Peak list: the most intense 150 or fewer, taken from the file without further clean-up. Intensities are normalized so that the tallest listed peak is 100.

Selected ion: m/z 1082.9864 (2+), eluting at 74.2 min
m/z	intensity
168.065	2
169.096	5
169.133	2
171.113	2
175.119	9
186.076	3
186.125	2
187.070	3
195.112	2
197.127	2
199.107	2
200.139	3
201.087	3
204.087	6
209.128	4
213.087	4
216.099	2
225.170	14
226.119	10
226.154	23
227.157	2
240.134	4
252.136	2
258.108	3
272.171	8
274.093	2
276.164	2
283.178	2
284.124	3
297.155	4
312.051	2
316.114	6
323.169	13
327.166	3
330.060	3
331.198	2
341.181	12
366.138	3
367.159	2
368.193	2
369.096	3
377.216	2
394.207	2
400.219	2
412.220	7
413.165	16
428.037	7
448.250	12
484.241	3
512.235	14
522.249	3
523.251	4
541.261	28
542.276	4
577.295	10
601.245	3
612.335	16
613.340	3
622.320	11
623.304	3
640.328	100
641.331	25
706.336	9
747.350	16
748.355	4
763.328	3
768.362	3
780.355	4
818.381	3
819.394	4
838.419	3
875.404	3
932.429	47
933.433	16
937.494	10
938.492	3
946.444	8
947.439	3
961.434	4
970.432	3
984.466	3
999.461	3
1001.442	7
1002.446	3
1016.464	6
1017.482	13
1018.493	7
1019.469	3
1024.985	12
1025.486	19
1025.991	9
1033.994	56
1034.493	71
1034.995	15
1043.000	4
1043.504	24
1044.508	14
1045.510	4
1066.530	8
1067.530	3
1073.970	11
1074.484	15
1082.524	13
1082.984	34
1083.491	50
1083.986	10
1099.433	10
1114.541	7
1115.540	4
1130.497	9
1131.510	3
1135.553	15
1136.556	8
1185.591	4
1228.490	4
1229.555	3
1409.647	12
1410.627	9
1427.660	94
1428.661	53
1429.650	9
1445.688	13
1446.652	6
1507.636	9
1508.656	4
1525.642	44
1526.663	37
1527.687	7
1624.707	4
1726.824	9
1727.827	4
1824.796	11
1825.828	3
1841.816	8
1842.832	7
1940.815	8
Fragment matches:
- 175.119: y1
- 276.164: y2
- 377.216: y3
- 448.250: y4
- 577.295: y5
- 706.336: y6
- 932.429: y8
- 1099.433: y9
- 1228.490: y10
- 1525.642: y13
- 763.328: y13++
- 1624.707: y14
- 1824.796: y16
- 226.154: b2
- 341.181: b3
- 412.220: b4
- 541.261: b5
- 640.328: b6
- 838.419: b8
- 937.494: b9
- 1066.530: b10
- 1001.442: y9-H3PO4
- 1130.497: y10-H3PO4
- 1229.555: y11-H3PO4
- 1427.660: y13-H3PO4
- 1507.636: y13-H2O
- 1726.824: y16-H3PO4
- 1841.816: y17-H3PO4
- 209.128: b2-NH3
- 323.169: b3-H2O
- 394.207: b4-H2O
- 523.251: b5-H2O
- 622.320: b6-H2O
- 623.304: b6-NH3
- 1135.553: b11-H3PO4
- 612.335: a6
- 1033.994: precursor-H3PO4++
- 1073.970: precursor-H2O++
- 1082.984: precursor++
- 169.133: internal VP-CO
- 171.113: internal PT-CO
- 187.070: internal DA
- 197.127: internal VP
- 199.107: internal PT
- 201.087: internal AE
- 213.087: internal PD
- 284.124: internal PDA
- 316.114: internal DAE
- 413.165: internal PDAE
- 512.235: internal PDAEV
- 227.157: b2 M+1
- 613.340: a6 M+1
- 641.331: b6 M+1
- 933.433: y8 M+1
- 938.492: b9 M+1
- 1002.446: y9-H3PO4 M+1
- 1034.493: precursor-H3PO4++ M+1
- 1034.995: precursor-H3PO4++ M+2
- 1067.530: b10 M+1
- 1083.491: precursor++ M+1
- 1083.986: precursor++ M+2
- 1131.510: y10-H3PO4 M+1
- 1136.556: b11-H3PO4 M+1
- 1428.661: y13-H3PO4 M+1
- 1727.827: y16-H3PO4 M+1
- 1842.832: y17-H3PO4 M+1
Proposed peptide: KPDAEVPTVES(ph)PEEEATTR (almost certain, 98%)
Monoisotopic mass: 2163.9573 Da | Precursor mass error: +0.4 ppm | Matched intensity: 69% | Source protein: AHNAK nucleoprotein 2 (AHNAK2, A0A5F7ZVU6) | Protein positions: 5328-5346 | Protein's organism: Macaca mulatta | Observed mass: 2163.958 Da | Order not fixed by the main ion series: K1-P2, P7-T8, P12-E13

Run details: The study's record names Macaca mulatta and Rattus norvegicus. Recorded for this sample: material: dorsolateral prefrontal cortex; time: 25.3 years of age; age group: aged; extract: heat-stable fraction, TiO2 phosphopeptide enrichment. Enzyme: trypsin. The peptides were measured on Q Exactive.